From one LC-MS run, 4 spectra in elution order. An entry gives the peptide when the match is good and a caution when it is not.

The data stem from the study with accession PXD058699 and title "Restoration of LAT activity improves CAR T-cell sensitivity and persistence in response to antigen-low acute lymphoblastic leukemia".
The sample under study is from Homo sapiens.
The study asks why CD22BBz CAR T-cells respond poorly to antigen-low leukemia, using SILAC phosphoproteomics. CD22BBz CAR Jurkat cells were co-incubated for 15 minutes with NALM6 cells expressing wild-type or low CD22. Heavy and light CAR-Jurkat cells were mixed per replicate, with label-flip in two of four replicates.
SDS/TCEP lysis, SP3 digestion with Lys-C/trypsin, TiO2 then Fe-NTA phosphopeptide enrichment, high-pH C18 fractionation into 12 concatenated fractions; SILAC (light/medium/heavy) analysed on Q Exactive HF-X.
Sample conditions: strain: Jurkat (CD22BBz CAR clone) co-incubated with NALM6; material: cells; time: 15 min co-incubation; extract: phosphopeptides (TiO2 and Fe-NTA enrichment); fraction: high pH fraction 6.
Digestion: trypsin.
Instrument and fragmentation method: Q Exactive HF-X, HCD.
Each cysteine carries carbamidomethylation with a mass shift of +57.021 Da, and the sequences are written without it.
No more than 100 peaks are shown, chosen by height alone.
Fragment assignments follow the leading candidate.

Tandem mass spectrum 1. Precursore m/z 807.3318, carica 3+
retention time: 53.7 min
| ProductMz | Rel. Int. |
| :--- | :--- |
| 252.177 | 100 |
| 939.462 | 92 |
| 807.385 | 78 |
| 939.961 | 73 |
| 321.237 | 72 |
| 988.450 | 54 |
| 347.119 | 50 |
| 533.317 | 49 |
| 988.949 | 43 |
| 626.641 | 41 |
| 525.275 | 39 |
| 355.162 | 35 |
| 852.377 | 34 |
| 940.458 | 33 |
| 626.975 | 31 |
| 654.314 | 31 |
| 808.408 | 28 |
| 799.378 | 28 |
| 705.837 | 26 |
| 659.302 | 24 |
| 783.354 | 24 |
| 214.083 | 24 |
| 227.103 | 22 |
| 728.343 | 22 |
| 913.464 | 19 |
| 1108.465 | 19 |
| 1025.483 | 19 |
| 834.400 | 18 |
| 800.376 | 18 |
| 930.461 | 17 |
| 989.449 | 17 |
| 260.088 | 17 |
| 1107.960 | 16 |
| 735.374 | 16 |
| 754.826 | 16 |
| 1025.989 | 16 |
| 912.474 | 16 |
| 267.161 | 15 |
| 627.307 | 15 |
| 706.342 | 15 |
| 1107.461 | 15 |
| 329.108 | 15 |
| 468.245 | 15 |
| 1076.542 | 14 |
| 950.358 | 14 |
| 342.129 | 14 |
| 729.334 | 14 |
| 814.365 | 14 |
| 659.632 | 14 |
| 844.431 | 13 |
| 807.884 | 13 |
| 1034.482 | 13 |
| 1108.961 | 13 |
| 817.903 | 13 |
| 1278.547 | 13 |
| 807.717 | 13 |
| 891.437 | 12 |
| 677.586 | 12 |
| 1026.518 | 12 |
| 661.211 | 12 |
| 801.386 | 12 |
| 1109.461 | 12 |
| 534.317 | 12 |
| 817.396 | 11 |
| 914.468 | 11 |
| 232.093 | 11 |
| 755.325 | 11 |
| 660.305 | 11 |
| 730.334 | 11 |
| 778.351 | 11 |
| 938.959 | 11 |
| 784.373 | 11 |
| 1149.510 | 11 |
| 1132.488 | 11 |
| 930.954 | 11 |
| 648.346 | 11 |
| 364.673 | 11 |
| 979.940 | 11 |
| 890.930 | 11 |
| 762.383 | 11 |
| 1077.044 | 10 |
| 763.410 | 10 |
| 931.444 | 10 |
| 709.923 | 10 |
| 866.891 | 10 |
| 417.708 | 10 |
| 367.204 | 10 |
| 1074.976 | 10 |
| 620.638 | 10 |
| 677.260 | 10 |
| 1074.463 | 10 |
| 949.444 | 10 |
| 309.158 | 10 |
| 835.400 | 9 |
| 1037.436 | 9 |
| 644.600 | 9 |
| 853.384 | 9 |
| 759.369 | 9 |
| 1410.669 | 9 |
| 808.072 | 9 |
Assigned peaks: y2 +AR[+6.0201] = 252.177, y3 +D = 367.204, y5 +SA = 525.275, y6 +E = 654.314, y7 +E = 783.354, y8 +S[+79.9663] = 950.358, y17(2+) = 1037.436, b3 +SSG = 232.093, b4 +D = 347.119, b8 = 814.365, y8-H3PO4 = 852.377, y13-H3PO4(2+) = 754.826, y17-H3PO4(2+) = 988.450, y19-H3PO4(2+) = 1074.463, b3-H2O = 214.083, b4-H2O = 329.108, int. SGD = 260.088, int. DPE = 342.129, int. PEQ = 355.162, int. PEQI = 468.245, y13-H3PO4(2+)+i = 755.325, y8-H3PO4+i = 853.384, y17-H3PO4(2+)+i = 988.949, y17-H3PO4(2+)+2i = 989.449
Peptide call: SSGDPEQIK[+4.0251]EDS[+79.9663]LS[+79.9663]EESADAR[+6.0201] (prob. 99%)
Chemical formula: C83[13C]6H142[2H]4N26O48P2 | Intensity explained: 31% | Protein match: Serine/threonine-protein kinase RIO2 (RIOK2, Q9BVS4) | Residues whose order the peaks leave open: S1-G3, P5-I8, K9-L13, S17-A18, A20-R21

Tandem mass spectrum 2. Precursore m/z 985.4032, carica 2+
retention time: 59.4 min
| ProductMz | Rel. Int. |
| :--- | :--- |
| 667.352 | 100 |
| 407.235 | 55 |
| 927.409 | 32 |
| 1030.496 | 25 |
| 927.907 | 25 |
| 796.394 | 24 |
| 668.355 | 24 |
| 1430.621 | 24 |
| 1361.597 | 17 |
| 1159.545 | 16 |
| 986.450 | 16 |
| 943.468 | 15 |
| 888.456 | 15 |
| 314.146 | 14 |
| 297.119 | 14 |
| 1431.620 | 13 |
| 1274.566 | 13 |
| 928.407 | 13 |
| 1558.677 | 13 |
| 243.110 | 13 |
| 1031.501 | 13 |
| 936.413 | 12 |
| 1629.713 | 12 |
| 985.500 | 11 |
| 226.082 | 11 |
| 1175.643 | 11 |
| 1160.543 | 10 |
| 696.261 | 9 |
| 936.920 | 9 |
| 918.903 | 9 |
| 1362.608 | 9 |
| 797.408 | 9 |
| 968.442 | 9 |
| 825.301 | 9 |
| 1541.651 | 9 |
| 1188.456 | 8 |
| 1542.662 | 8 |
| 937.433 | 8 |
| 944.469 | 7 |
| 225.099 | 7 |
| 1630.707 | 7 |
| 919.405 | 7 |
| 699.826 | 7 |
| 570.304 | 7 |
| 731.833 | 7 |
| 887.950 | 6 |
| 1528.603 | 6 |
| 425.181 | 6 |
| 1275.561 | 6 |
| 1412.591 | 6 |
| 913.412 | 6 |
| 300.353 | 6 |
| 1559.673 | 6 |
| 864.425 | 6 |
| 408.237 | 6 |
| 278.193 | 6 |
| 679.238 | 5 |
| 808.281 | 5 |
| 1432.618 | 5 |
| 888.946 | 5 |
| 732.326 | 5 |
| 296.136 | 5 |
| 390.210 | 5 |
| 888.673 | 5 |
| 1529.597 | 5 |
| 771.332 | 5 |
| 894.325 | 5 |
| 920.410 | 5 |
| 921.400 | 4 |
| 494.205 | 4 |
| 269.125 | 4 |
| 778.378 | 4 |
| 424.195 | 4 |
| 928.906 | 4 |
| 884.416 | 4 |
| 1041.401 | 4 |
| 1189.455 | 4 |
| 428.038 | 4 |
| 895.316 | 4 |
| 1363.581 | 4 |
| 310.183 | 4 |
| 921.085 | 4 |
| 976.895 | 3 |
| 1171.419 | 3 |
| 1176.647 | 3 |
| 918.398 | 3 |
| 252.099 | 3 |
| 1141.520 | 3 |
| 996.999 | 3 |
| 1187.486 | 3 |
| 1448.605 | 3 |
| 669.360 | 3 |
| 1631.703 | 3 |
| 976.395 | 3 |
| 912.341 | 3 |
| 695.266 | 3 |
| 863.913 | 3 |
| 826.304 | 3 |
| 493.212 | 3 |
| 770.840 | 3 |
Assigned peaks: y2 +ER[+6.0201] = 310.183, y3 +P = 407.235, y4 +Y = 570.304, y5 +P = 667.352, y6 +E = 796.394, y7 +F = 943.468, y8 +S = 1030.496, y9 +E = 1159.545, y10 +D = 1274.566, y11 +S = 1361.597, y12 +S[+79.9663] = 1528.603, b2 +QN = 243.110, b3 +A = 314.146, y3-NH3 = 390.210, y6-H2O = 778.378, y9-H2O = 1141.520, y12-H3PO4 = 1430.621, y13-H3PO4 = 1558.677, y14-H3PO4 = 1629.713, b2-H2O = 225.099, b2-NH3 = 226.082, b3-H2O = 296.136, b3-NH3 = 297.119, b4-H2O = 424.195, b4-NH3 = 425.181, prec-H3PO4(2+) = 936.413, prec-H2O(2+) = 976.395, y3+i = 408.237, y5+i = 668.355, y5+2i = 669.360, prec-H3PO4(2+)+i = 936.920, y7+i = 944.469, prec-H2O(2+)+i = 976.895, y8+i = 1031.501, y9+i = 1160.543, y10+i = 1275.561, y11+i = 1362.608, y12-H3PO4+i = 1431.620, y12-H3PO4+2i = 1432.618, y12+i = 1529.597, y13-H3PO4+i = 1559.673, y14-H3PO4+i = 1630.707, y14-H3PO4+2i = 1631.703
Peptide call: QNAQS[+79.9663]SDESFEPYPER[+6.0201] (prob. 98%)
Chemical formula: C73[13C]6H115N22O35P | Intensity explained: 60% | Protein match: Zinc finger protein 276 (ZNF276, Q8N554) | Residues whose order the peaks leave open: Q1-N2, E15-R16

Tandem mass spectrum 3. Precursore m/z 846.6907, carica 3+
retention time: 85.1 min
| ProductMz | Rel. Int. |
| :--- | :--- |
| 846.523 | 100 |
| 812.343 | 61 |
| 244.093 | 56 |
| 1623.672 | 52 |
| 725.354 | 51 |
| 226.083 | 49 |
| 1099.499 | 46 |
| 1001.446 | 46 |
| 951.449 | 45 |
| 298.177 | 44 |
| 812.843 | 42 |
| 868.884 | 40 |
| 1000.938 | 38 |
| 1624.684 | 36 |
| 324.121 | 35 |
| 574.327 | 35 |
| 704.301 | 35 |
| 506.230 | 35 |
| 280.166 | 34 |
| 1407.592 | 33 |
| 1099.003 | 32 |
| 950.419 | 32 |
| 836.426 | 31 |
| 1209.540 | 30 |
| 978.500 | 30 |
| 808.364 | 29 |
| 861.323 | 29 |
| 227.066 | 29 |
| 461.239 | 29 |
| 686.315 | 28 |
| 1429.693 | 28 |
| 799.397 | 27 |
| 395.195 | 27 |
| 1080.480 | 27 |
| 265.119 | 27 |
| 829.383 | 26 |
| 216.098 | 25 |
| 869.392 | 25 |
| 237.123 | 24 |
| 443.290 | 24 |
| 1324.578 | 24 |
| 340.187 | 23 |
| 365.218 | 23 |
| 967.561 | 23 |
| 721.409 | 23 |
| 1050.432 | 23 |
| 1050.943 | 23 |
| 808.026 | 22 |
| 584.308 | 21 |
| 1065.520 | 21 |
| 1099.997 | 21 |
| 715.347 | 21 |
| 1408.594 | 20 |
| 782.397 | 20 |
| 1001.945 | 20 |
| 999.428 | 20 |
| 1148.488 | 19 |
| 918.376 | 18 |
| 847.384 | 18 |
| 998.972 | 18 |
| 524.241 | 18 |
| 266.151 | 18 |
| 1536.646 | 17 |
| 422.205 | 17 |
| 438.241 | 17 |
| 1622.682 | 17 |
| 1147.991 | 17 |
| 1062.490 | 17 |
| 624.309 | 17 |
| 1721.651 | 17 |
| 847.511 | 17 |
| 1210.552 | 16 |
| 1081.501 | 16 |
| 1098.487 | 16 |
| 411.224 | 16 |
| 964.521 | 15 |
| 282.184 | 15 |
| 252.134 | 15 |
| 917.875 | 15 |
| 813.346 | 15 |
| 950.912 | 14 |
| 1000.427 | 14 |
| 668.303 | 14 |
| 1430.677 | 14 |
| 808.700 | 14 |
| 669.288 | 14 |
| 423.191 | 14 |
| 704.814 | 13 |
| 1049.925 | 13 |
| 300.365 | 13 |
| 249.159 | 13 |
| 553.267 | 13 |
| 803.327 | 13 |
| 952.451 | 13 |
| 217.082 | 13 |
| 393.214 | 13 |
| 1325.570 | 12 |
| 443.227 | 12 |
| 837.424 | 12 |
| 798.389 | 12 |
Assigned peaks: y3 +CK[+4.0251]K[+4.0251] = 443.290, y4 +M = 574.327, y5 +F = 721.409, y6 +D = 836.426, y7 +D = 951.449, y8 +E = 1080.480, y9 +E = 1209.540, y10 +D = 1324.578, y13 +SET[+79.9663] = 1721.651, y13(2+) = 861.323, y14(2+) +I = 917.875, y16(2+) +TY = 1049.925, b2 +QD = 244.093, y8-H2O = 1062.490, y11-H3PO4 = 1407.592, y11-H3PO4(2+) = 704.301, y12-H3PO4 = 1536.646, y13-H3PO4 = 1623.672, y13-H3PO4(2+) = 812.343, y14-H3PO4(2+) = 868.884, y15-H3PO4(2+) = 950.419, y16-H3PO4(2+) = 1000.938, y18-H3PO4(2+) = 1099.003, b2-H2O = 226.083, b2-NH3 = 227.066, b3-NH3 = 324.121, b4-H2O = 422.205, b4-NH3 = 423.191, b5-NH3 = 524.241, b6-H2O = 686.315, b7-H2O = 799.397, a2 = 216.098, int. SE = 217.082, int. TY-CO = 237.123, int. TY = 265.119, int. PVT-H2O = 280.166, int. PVT = 298.177, int. PVTY = 461.239, y13-H3PO4(2+)+i = 812.843, y13-H3PO4(2+)+2i = 813.346, y6+i = 837.424, y14-H3PO4(2+)+i = 869.392, y14(2+)+i = 918.376, y7+i = 952.451, y16-H3PO4(2+)+i = 1001.446, y16-H3PO4(2+)+2i = 1001.945, y16(2+)+i = 1050.432, y16(2+)+2i = 1050.943, y18-H3PO4(2+)+i = 1099.499, y18-H3PO4(2+)+2i = 1099.997, y9+i = 1210.552, y10+i = 1325.570, y11-H3PO4+i = 1408.594, y13-H3PO4+i = 1624.684
Peptide call: QDPVTYISET[+79.9663]DEEDDFMCK[+4.0251]K[+4.0251] (prob. 95%)
Chemical formula: C103H149[2H]8N24O44PS2 | Intensity explained: 61% | Protein match: Replication factor C subunit 1 (RFC1, P35251) | Residues whose order the peaks leave open: Q1-D2, P3-V4, T5-Y6, S8-T10, C18-K20

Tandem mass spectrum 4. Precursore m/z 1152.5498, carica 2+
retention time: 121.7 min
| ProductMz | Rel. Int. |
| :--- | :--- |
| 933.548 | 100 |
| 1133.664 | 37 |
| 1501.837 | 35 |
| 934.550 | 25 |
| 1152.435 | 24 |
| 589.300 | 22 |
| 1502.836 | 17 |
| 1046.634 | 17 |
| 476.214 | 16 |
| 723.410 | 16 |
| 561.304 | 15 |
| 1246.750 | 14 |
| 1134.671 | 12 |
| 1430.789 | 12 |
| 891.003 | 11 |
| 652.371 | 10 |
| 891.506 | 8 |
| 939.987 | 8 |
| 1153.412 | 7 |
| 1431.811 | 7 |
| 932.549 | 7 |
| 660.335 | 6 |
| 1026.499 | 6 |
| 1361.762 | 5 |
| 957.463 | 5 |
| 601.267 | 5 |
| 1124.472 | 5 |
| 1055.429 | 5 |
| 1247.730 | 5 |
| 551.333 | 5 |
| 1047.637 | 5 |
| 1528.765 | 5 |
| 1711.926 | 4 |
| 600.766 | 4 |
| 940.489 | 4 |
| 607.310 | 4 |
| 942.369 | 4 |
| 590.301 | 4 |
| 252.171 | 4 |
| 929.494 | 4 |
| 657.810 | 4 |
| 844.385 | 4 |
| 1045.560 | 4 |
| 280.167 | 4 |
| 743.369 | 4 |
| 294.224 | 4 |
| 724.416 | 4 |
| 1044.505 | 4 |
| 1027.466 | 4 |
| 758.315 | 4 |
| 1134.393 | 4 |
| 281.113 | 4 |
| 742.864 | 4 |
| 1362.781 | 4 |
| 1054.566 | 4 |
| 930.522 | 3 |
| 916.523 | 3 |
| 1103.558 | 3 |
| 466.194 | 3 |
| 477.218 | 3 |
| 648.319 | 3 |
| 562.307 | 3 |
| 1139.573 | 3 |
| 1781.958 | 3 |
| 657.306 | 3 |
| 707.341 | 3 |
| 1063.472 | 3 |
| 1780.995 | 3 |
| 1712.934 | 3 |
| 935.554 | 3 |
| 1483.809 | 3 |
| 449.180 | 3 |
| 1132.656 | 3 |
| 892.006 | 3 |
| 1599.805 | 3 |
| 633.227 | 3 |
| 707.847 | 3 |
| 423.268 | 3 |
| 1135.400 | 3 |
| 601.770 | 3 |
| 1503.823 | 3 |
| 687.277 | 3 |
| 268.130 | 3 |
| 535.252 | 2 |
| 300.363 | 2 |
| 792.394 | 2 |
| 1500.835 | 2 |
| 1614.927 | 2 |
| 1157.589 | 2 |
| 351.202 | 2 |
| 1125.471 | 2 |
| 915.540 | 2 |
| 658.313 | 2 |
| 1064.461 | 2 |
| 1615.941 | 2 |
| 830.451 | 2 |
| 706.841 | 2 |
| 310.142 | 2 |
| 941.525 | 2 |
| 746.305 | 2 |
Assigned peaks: y2 +LR[+6.0201] = 294.224, y3 +E = 423.268, y4 +Q = 551.333, y5 +T = 652.371, y6 +A = 723.410, y8 +PI = 933.548, y9 +L = 1046.634, y10 +S = 1133.664, y11 +I = 1246.750, y12 +D = 1361.762, y13 +S[+79.9663] = 1528.765, y14 +A = 1599.805, y8-H2O = 915.540, y8-NH3 = 916.523, y13-H3PO4 = 1430.789, y14-H3PO4 = 1501.837, y15-H3PO4 = 1614.927, y17-H3PO4(2+) = 939.987, b3-H2O = 310.142, b6-H3PO4 = 607.310, b6-H2O = 687.277, b7-H2O = 758.315, prec-H3PO4(2+) = 1103.558, int. PS[+79.9663]IA = 449.180, y6+i = 724.416, y8+i = 934.550, y8+2i = 935.554, y17-H3PO4(2+)+i = 940.489, y9+i = 1047.637, y10+i = 1134.671, y14-H3PO4+i = 1502.836, y15-H3PO4+i = 1615.941
Peptide call: EPTPS[+79.9663]IAS[+79.9663]DISLPIATQELR[+6.0201] (prob. 50%); EPT[+79.9663]PSIAS[+79.9663]DISLPIATQELR[+6.0201] (prob. 45%)
Localization is not certain.
Protein match: Extended synaptotagmin-2 (ESYT2, A0FGR8)